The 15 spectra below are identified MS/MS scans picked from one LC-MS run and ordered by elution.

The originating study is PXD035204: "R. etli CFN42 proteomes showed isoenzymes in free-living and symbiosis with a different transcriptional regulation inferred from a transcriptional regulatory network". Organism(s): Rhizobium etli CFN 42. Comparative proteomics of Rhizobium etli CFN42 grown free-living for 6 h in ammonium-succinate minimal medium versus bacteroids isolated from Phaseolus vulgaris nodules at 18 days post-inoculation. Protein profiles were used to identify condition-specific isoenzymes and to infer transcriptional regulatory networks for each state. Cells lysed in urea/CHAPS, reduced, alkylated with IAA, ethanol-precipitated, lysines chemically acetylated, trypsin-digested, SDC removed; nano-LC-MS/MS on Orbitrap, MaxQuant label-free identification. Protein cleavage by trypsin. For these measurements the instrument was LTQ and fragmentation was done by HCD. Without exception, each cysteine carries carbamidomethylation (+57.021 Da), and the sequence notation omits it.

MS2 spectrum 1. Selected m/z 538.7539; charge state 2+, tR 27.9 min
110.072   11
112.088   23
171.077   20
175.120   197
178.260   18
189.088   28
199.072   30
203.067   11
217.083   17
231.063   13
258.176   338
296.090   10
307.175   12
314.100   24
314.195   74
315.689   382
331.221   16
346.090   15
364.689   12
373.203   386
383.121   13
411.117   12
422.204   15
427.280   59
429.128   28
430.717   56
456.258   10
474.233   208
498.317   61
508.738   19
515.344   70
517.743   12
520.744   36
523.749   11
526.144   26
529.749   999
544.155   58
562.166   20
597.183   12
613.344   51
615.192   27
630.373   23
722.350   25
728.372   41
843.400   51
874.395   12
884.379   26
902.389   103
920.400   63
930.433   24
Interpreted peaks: [(175.120, "y1+ +R"), (331.221, "y2+ +R"), (515.344, "y4+ +AI"), (258.176, "y4++"), (630.373, "y5+ +D"), (315.689, "y5++"), (373.203, "y6++ +D"), (430.717, "y7++ +D"), (474.233, "y8++ +S"), (217.083, "b2+ +ES"), (562.166, "b5+ +DDD"), (902.389, "b8+ +AIR"), (314.195, "y2-NH3+"), (427.280, "y3-NH3+"), (498.317, "y4-NH3+"), (613.344, "y5-NH3+"), (307.175, "y5-NH3++"), (728.372, "y6-NH3+"), (364.689, "y6-NH3++"), (843.400, "y7-NH3+"), (422.204, "y7-NH3++"), (930.433, "y8-NH3+"), (199.072, "b2-H2O+"), (314.100, "b3-H2O+"), (429.128, "b4-H2O+"), (544.155, "b5-H2O+"), (615.192, "b6-H2O+"), (884.379, "b8-H2O+"), (189.088, "a2+"), (874.395, "a8+"), (529.749, "precursor-H2O++"), (203.067, "int. SD"), (231.063, "int. DD"), (346.090, "int. DDD"), (456.258, "int. DAIR"), (112.088, "immonium R-NH3")]
Sequences that fit: {"ESDDDAIRR": "almost certain"}
Modifications: none; Molecular formula: C41H69N15O19; Species: Rhizobium etli; Observed mass: 1075.493 Da

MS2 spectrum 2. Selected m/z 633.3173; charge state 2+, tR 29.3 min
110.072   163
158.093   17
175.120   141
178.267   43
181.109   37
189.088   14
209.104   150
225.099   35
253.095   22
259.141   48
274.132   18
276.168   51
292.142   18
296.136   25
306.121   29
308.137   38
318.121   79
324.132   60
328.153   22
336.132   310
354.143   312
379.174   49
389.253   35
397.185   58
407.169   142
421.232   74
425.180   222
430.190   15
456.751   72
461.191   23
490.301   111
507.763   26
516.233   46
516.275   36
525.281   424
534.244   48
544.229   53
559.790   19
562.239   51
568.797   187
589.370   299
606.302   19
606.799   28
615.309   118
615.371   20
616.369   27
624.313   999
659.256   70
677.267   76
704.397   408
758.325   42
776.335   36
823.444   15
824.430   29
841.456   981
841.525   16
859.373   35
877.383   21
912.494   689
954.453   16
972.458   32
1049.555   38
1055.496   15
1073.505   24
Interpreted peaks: [(175.120, "y1+ +R"), (276.168, "y2+ +T"), (389.253, "y3+ +I"), (490.301, "y4+ +T"), (589.370, "y5+ +V"), (704.397, "y6+ +D"), (841.456, "y7+ +H"), (421.232, "y7++"), (912.494, "y8+ +A"), (456.751, "y8++"), (1049.555, "y9+ +H"), (525.281, "y9++"), (568.797, "y10++ +S"), (354.143, "b3+ +ESH"), (425.180, "b4+ +A"), (562.239, "b5+ +H"), (677.267, "b6+ +D"), (776.335, "b7+ +V"), (877.383, "b8+ +T"), (158.093, "y1-NH3+"), (259.141, "y2-NH3+"), (823.444, "y7-H2O+"), (824.430, "y7-NH3+"), (516.275, "y9-H2O++"), (559.790, "y10-H2O++"), (336.132, "b3-H2O+"), (407.169, "b4-H2O+"), (544.229, "b5-H2O+"), (659.256, "b6-H2O+"), (758.325, "b7-H2O+"), (859.373, "b8-H2O+"), (430.190, "b8-H2O++"), (972.458, "b9-H2O+"), (1073.505, "b10-H2O+"), (189.088, "a2+"), (397.185, "a4+"), (534.244, "a5+"), (624.313, "precursor-H2O++"), (181.109, "int. HA-CO"), (209.104, "int. HA"), (225.099, "int. SH"), (253.095, "int. HD"), (296.136, "int. SHA"), (324.132, "int. AHD"), (461.191, "int. HAHD"), (110.072, "immonium H")]
Sequences that fit: {"ESHAHDVTITR": "almost certain"}
Modifications: none; Molecular formula: C52H84N18O19; Species: Rhizobium etli; Observed mass: 1264.620 Da

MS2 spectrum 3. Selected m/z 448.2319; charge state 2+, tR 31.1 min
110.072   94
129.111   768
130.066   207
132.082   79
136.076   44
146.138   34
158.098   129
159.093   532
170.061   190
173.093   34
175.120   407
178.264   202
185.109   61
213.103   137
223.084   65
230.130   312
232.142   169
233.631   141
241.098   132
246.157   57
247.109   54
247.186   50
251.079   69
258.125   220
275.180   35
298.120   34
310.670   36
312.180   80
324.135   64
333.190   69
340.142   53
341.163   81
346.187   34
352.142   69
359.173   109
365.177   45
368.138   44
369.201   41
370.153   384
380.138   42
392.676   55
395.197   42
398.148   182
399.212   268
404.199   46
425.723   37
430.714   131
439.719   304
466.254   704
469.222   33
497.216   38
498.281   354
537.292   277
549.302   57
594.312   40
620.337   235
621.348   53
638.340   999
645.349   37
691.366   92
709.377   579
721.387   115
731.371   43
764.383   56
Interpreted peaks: [(175.120, "y1+ +R"), (312.180, "y2+ +H"), (369.201, "y3+ +G"), (466.254, "y4+ +P"), (233.631, "y4++"), (537.292, "y5+ +A"), (638.340, "y6+ +T"), (709.377, "y7+ +A"), (258.125, "b2+ +WA"), (359.173, "b3+ +T"), (310.670, "y6-H2O++"), (691.366, "y7-H2O+"), (346.187, "y7-H2O++"), (341.163, "b3-H2O+"), (230.130, "a2+"), (439.719, "precursor-NH3++"), (173.093, "int. AT"), (110.072, "immonium H"), (159.093, "immonium W")]
Sequences that fit: {"WATAPGHR": "almost certain"}
Modifications: none; Molecular formula: C40H58N14O10; Species: Rhizobium etli; Observed mass: 894.449 Da

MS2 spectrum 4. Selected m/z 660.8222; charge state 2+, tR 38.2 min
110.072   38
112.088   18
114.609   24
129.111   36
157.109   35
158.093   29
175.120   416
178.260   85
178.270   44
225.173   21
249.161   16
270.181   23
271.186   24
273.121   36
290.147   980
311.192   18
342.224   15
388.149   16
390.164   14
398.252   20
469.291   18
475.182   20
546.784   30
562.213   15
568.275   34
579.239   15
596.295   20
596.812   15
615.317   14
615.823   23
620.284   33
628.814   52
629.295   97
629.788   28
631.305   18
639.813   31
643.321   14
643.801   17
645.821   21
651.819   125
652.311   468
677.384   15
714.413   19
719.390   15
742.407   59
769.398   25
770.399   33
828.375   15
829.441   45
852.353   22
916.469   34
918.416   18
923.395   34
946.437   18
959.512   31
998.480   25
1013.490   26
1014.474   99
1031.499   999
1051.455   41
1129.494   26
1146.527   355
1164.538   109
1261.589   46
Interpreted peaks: [(175.120, "y1+ +R"), (290.147, "y2+ +D"), (579.239, "y5+ +SSD"), (852.353, "y7+ +CL"), (923.395, "y8+ +A"), (1051.455, "y9+ +Q"), (1164.538, "y10+ +I"), (398.252, "b3+ +RIQ"), (469.291, "b4+ +A"), (742.407, "b6+ +CL"), (829.441, "b7+ +S"), (916.469, "b8+ +S"), (1031.499, "b9+ +D"), (1146.527, "b10+ +D"), (157.109, "y1-H2O+"), (158.093, "y1-NH3+"), (273.121, "y2-NH3+"), (388.149, "y3-NH3+"), (475.182, "y4-NH3+"), (562.213, "y5-NH3+"), (1013.490, "b9-H2O+"), (1014.474, "b9-NH3+"), (1129.494, "b10-NH3+"), (714.413, "a6+"), (651.819, "precursor-H2O++"), (652.311, "precursor-NH3++"), (112.088, "immonium R-NH3")]
Sequences that fit: {"RIQACLSSDDR": "almost certain"}
Modifications: only the fixed ones; Molecular formula: C51H89N19O20S; Species: Rhizobium etli; Observed mass: 1319.630 Da

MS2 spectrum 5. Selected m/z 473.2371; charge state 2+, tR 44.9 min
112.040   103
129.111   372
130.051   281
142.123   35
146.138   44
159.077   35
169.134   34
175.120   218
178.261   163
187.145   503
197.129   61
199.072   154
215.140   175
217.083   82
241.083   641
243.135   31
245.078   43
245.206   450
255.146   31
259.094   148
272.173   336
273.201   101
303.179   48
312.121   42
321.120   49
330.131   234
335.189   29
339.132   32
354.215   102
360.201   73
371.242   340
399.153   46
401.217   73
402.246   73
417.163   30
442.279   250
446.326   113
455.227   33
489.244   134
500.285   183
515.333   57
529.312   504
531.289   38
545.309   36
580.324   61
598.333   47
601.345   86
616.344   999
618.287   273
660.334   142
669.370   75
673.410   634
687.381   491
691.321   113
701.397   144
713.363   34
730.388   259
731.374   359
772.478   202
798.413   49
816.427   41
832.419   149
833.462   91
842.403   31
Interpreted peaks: [(175.120, "y1+ +R"), (371.242, "y3+ +PV"), (442.279, "y4+ +A"), (529.312, "y5+ +S"), (616.344, "y6+ +S"), (687.381, "y7+ +A"), (816.427, "y8+ +E"), (130.051, "b1+ +(+42.01)-S"), (259.094, "b2+ +E"), (330.131, "b3+ +A"), (417.163, "b4+ +S"), (354.215, "y3-NH3+"), (598.333, "y6-H2O+"), (669.370, "y7-H2O+"), (335.189, "y7-H2O++"), (798.413, "y8-H2O+"), (241.083, "b2-H2O+"), (312.121, "b3-H2O+"), (399.153, "b4-H2O+"), (159.077, "int. AS"), (169.134, "int. PV-CO"), (197.129, "int. PV")]
Sequences that fit: {"(+42.01)-SEASSAPVR": "highly likely"}
Modifications: acetylation on the N-terminus; Molecular formula: C38H64N12O16; Species: Rhizobium etli; Observed mass: 944.460 Da

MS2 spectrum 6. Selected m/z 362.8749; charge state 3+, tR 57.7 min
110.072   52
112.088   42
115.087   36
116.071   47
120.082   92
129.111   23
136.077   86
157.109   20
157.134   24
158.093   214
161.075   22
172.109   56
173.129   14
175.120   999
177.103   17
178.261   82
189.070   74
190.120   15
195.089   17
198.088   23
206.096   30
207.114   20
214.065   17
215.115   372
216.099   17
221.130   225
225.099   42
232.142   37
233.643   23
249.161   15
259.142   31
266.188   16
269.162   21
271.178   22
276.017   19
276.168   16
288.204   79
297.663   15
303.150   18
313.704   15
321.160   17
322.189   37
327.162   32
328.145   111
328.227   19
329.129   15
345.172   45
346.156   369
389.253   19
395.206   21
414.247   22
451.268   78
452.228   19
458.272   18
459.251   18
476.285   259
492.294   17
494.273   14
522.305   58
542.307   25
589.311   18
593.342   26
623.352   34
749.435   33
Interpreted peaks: [(175.120, "y1+ +R"), (288.204, "y2+ +L"), (451.268, "y3+ +Y"), (522.305, "y4+ +A"), (593.342, "y5+ +A"), (749.435, "y7+ +GV"), (395.206, "b4+"), (494.273, "b5+ +V"), (157.109, "y1-H2O+"), (158.093, "y1-NH3+"), (271.178, "y2-NH3+"), (173.129, "a2+"), (110.072, "immonium H"), (112.088, "immonium R-NH3"), (136.077, "immonium Y")]
Sequences that fit: {"LSHGVAAYLR": "almost certain"}
Modifications: none; Molecular formula: C49H79N15O13; Species: Rhizobium etli; Observed mass: 1085.603 Da

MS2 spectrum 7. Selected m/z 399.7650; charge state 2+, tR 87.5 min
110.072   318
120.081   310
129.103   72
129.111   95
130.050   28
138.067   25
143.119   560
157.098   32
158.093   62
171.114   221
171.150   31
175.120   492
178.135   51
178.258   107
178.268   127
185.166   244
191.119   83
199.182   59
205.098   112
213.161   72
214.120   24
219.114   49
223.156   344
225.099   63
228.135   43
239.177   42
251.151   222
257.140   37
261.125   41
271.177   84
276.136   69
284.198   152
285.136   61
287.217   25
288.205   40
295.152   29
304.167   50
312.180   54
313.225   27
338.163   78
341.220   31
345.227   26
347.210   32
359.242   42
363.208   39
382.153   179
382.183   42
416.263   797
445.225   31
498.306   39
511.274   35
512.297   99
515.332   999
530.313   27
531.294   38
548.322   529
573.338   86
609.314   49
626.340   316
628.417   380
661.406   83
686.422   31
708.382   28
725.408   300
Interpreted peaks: [(175.120, "y1+ +R"), (288.205, "y2+ +I"), (359.242, "y3+ +A"), (416.263, "y4+ +G"), (515.332, "y5+ +V"), (628.417, "y6+ +I"), (171.114, "b2+ +GL"), (284.198, "b3+ +I"), (158.093, "y1-NH3+"), (271.177, "y2-NH3+"), (498.306, "y5-NH3+"), (143.119, "a2+"), (129.103, "int. VG-CO"), (157.098, "int. VG"), (185.166, "int. IV-CO"), (213.161, "int. IV"), (228.135, "int. VGA"), (341.220, "int. IVGA")]
Sequences that fit: {"GLIVGAIR": "almost certain"}
Modifications: none; Molecular formula: C36H67N11O9; Species: Rhizobium etli; Observed mass: 797.515 Da
Likely co-fragmented peptide: VAFGVVNLSHR [z=3] - y2+ 312.180, y4+ 512.297, b6+ 573.338, y5+ 626.340, y6+ 725.408

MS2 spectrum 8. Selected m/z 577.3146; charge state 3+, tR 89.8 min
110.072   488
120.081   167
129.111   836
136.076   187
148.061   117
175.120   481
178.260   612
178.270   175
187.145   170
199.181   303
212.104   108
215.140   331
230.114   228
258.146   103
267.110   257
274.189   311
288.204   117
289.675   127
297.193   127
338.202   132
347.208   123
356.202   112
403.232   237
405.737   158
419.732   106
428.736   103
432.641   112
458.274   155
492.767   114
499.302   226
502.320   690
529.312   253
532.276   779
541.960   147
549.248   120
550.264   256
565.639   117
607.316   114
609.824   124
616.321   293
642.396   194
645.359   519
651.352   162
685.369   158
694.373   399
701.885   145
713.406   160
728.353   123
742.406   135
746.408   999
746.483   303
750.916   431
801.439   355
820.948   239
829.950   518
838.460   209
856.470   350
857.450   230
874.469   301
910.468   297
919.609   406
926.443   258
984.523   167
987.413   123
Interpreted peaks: [(175.120, "y1+ +R"), (274.189, "y2+ +V"), (403.232, "y3+ +E"), (532.276, "y4+ +E"), (645.359, "y5+ +I"), (746.408, "y6+ +T"), (874.469, "y7+ +Q"), (616.321, "y10++ +PPY"), (694.373, "y11++ +R"), (750.916, "y12++ +L"), (801.439, "y13++ +T"), (829.950, "y14++ +G"), (230.114, "b3+ +AGT"), (499.302, "b5+ +LR"), (347.208, "b7++ +PP"), (856.470, "b8+ +Y"), (428.736, "b8++"), (984.523, "b9+ +Q"), (492.767, "b9++"), (607.316, "y10-H2O++"), (685.369, "y11-H2O++"), (742.406, "y12-NH3++"), (820.948, "y14-H2O++"), (212.104, "b3-H2O+"), (289.675, "b6-H2O++"), (338.202, "b7-H2O++"), (838.460, "b8-H2O+"), (419.732, "b8-H2O++"), (187.145, "int. TL-CO"), (215.140, "int. TL"), (136.076, "immonium Y")]
Sequences that fit: {"AGTLRPPYQTIEEVR": "almost certain"}
Modifications: none; Molecular formula: C76H124N22O24; Species: Rhizobium etli; Observed mass: 1728.922 Da

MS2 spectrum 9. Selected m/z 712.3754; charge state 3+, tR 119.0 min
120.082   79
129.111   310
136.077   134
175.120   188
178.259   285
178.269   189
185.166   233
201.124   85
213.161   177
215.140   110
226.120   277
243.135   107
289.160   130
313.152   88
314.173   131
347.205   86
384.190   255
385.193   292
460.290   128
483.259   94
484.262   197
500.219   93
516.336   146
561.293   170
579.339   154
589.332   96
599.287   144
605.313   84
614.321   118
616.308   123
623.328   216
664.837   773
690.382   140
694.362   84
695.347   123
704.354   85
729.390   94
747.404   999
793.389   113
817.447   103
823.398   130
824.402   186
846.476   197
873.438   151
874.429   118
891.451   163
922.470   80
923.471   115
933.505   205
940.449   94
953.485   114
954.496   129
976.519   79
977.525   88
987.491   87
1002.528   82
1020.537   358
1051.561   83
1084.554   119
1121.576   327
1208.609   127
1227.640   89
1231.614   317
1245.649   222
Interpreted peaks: [(175.120, "y1+ +R"), (579.339, "y5+"), (953.485, "y9+"), (1121.576, "y11+ +PA"), (561.293, "y11++"), (1208.609, "y12+ +S"), (243.135, "b2+ +EL"), (314.173, "b3+ +A"), (215.140, "a2+"), (954.496, "y9+ iso1")]
Sequences that fit: {"ELAIQSLTASPASDTAPHGIR": "highly likely"}
Modifications: none; Molecular formula: C91H151N27O32; Species: Rhizobium etli; Observed mass: 2134.104 Da
Likely co-fragmented peptide: LVTVEEGYPQSSVGTEIATR [z=3] - b2+ 213.161, y3+ 347.205, y4+ 460.290, y5+ 589.332, y6+ 690.382, y7+ 747.404, y8+ 846.476, b8+ 891.451, y9+ 933.505, y10+ 1020.537, y12+ 1245.649

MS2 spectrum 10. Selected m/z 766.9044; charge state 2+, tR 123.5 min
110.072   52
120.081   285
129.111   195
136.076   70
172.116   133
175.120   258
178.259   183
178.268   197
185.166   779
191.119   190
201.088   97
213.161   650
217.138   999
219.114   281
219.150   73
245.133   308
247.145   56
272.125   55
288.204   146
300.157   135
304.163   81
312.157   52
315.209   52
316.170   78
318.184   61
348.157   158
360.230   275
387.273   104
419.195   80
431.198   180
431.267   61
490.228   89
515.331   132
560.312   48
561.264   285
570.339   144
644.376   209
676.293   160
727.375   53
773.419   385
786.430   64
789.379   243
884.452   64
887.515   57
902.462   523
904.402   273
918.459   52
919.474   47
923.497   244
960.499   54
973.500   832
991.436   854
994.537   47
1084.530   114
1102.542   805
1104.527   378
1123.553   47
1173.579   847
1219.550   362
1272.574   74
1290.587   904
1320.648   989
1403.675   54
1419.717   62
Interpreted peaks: [(175.120, "y1+ +R"), (288.204, "y2+ +L"), (387.273, "y3+ +V"), (515.331, "y4+ +Q"), (644.376, "y5+ +E"), (773.419, "y6+ +E"), (902.462, "y7+ +E"), (973.500, "y8+ +A"), (1102.542, "y9+ +E"), (1173.579, "y10+ +A"), (1320.648, "y11+ +F"), (1419.717, "y12+ +V"), (213.161, "b2+ +IV"), (360.230, "b3+ +F"), (431.267, "b4+ +A"), (560.312, "b5+ +E"), (884.452, "y7-H2O+"), (1084.530, "y9-H2O+"), (185.166, "a2+"), (191.119, "int. FA-CO"), (201.088, "int. AE"), (219.114, "int. FA"), (219.150, "int. VF-CO"), (247.145, "int. VF"), (272.125, "int. AEA"), (318.184, "int. VFA"), (348.157, "int. FAE"), (419.195, "int. FAEA"), (120.081, "immonium F")]
Sequences that fit: {"IVFAEAEEEQVLR": "almost certain"}
Modifications: none; Molecular formula: C68H109N17O23; Species: Rhizobium etli; Observed mass: 1531.794 Da
Likely co-fragmented peptide: MIADLSDLDAGEER [z=2] - b2+ 245.133, y2+ 304.163, b3+ 316.170, b4+ 431.198, y4+ 490.228, y5+ 561.264, y6+ 676.293, y7+ 789.379, y8+ 904.402, y9+ 991.436, y10+ 1104.527, y11+ 1219.550, y12+ 1290.587, y13+ 1403.675

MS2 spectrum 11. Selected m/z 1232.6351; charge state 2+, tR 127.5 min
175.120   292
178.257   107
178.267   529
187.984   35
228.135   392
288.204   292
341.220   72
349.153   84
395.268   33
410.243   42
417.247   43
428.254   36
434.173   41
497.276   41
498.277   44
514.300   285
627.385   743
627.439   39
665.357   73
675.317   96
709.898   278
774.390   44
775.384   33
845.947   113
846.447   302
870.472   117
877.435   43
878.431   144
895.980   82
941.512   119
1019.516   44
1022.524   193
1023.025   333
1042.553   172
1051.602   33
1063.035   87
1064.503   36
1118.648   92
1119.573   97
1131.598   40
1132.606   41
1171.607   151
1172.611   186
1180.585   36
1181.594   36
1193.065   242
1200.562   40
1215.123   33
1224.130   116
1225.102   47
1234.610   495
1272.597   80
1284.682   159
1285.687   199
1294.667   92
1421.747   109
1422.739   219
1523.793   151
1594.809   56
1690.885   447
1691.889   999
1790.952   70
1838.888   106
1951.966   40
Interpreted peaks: [(175.120, "y1+ +R"), (417.247, "y3+ +IE"), (514.300, "y4+ +P"), (627.385, "y5+ +L"), (870.472, "y8+ +GAD"), (941.512, "y9+ +A"), (1042.553, "y10+ +T"), (1171.607, "y11+ +E"), (1284.682, "y12+ +L"), (1421.747, "y13+ +H"), (1690.885, "y16+ +PAT"), (845.947, "y16++"), (228.135, "b2+ +VQ"), (341.220, "b3+ +L"), (428.254, "b4+ +S"), (675.317, "b6+ +SC"), (774.390, "b7+ +V"), (1180.585, "b11+"), (1594.809, "b15+"), (410.243, "b4-H2O+"), (497.276, "b5-H2O+"), (1224.130, "precursor-NH3++"), (434.173, "int. SSCV"), (1172.611, "y11+ iso1"), (1181.594, "b11+ iso1"), (1285.687, "y12+ iso1")]
Sequences that fit: {"VQLSSCVPATHLETAGADLPIER": "almost certain"}
Modifications: only the fixed ones; Molecular formula: C105H174N30O36S; Species: Rhizobium etli; Observed mass: 2463.256 Da

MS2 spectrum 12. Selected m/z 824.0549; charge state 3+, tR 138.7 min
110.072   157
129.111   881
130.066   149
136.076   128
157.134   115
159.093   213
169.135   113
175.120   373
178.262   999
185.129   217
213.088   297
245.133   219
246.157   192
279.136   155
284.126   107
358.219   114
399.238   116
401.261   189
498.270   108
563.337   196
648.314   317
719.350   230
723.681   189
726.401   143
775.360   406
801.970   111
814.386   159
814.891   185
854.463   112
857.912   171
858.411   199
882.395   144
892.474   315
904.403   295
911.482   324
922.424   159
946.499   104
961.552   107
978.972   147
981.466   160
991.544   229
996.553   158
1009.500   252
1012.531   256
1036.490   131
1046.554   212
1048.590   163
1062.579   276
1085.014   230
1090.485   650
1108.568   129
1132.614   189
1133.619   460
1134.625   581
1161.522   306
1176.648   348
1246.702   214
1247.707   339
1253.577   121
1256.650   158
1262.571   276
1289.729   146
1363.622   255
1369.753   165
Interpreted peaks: [(175.120, "y1+ +R"), (1046.554, "y10+"), (857.912, "y16++"), (978.972, "y18++ +LE"), (1036.490, "y19++ +D"), (1085.014, "y20++ +P"), (723.681, "y20+++"), (213.088, "b2-H2O+"), (284.126, "b3-H2O+"), (110.072, "immonium H"), (858.411, "y16++ iso1")]
Sequences that fit: {"ETAPDLEVDGEMHGESAITEALR": "highly likely"}
Modifications: none; Molecular formula: C102H164N28O41S; Species: Rhizobium etli; Observed mass: 2469.143 Da

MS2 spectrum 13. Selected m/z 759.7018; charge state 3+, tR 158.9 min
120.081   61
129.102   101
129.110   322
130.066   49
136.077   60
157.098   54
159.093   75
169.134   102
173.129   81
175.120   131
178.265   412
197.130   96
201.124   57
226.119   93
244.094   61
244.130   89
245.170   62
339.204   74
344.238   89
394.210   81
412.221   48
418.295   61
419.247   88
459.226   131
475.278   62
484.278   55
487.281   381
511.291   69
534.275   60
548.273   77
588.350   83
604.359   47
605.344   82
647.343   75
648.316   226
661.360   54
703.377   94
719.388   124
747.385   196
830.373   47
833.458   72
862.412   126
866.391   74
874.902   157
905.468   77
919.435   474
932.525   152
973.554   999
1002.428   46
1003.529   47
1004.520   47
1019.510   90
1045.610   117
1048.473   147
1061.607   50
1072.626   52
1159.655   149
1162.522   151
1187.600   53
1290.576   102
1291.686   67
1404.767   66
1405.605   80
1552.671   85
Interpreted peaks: [(175.120, "y1+ +R"), (419.247, "y3+ +ML"), (534.275, "y4+ +D"), (648.316, "y5+ +N"), (747.385, "y6+ +V"), (862.412, "y7+ +D"), (919.435, "y8+ +G"), (1048.473, "y9+ +E"), (1162.522, "y10+ +N"), (1290.576, "y12+ +GA"), (1405.605, "y13+ +D"), (1552.671, "y14+ +F"), (874.902, "y16++ +PV"), (157.098, "b2+ +GV"), (244.130, "b3+ +S"), (866.391, "y16-NH3++"), (226.119, "b3-H2O+"), (339.204, "b4-H2O+"), (511.291, "b6-H2O+"), (129.102, "a2+"), (244.094, "int. DGA"), (459.226, "int. PVFD"), (120.081, "immonium F")]
Sequences that fit: {"GVSIATPVFDGANEGDVNDMLR": "almost certain"}
Modifications: none; Molecular formula: C96H153N27O35S; Species: Rhizobium etli; Observed mass: 2276.084 Da

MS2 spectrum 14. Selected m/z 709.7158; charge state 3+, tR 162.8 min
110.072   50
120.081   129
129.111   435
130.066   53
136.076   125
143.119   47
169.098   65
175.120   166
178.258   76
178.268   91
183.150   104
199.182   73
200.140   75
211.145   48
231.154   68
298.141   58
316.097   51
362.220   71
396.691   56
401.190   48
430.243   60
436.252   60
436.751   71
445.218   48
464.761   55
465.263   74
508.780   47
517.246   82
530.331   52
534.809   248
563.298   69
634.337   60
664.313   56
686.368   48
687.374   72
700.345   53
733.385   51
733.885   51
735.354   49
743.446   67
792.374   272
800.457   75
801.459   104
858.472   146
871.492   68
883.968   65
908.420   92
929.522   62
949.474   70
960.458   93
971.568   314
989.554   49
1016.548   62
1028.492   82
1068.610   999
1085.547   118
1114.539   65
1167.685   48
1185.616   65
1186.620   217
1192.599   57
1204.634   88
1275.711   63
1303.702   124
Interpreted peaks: [(175.120, "y1+ +R"), (530.331, "y4+ +EII"), (743.446, "y6+ +NV"), (858.472, "y7+ +D"), (1068.610, "y9+ +PL"), (534.809, "y9++"), (1167.685, "y10+ +V"), (517.246, "b5+"), (664.313, "b6+ +F"), (735.354, "b7+ +A"), (792.374, "b8+ +G"), (960.458, "b10+ +PA"), (169.098, "int. PA"), (183.150, "int. PL-CO"), (211.145, "int. PL"), (120.081, "immonium F")]
Sequences that fit: {"M(+15.99)AQAVFAGPAVPLDNVEIIR": "almost certain"}
Modifications: oxidation on M1; Molecular formula: C95H155N25O28S; Species: Rhizobium etli; Observed mass: 2126.126 Da

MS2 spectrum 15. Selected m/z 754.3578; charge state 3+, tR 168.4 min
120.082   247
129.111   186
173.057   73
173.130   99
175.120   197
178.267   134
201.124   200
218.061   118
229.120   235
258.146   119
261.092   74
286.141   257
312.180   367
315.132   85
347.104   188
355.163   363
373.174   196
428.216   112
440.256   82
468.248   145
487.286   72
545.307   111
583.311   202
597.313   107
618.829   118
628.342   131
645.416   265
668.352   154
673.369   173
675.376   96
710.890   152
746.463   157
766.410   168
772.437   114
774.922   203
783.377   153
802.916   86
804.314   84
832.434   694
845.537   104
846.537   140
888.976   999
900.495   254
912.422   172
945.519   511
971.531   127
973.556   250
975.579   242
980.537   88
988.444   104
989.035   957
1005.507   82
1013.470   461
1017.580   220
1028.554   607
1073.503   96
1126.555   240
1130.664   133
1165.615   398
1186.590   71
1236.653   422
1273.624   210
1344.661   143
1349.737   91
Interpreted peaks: [(175.120, "y1+ +R"), (312.180, "y2+ +H"), (597.313, "y5+ +GLD"), (668.352, "y6+ +A"), (783.377, "y7+ +D"), (912.422, "y8+ +E"), (1013.470, "y9+ +T"), (1126.555, "y10+ +L"), (1273.624, "y11+ +F"), (1344.661, "y12+ +A"), (218.061, "b2+ +CG"), (347.104, "b3+ +E"), (988.444, "b10+"), (258.146, "int. GLS"), (286.141, "int. GLD"), (120.082, "immonium F")]
Sequences that fit: {"CGEEGLSALAFLTEDAGLDHR": "almost certain"}
Modifications: only the fixed ones; Molecular formula: C95H149N27O35S; Species: Rhizobium etli; Observed mass: 2260.052 Da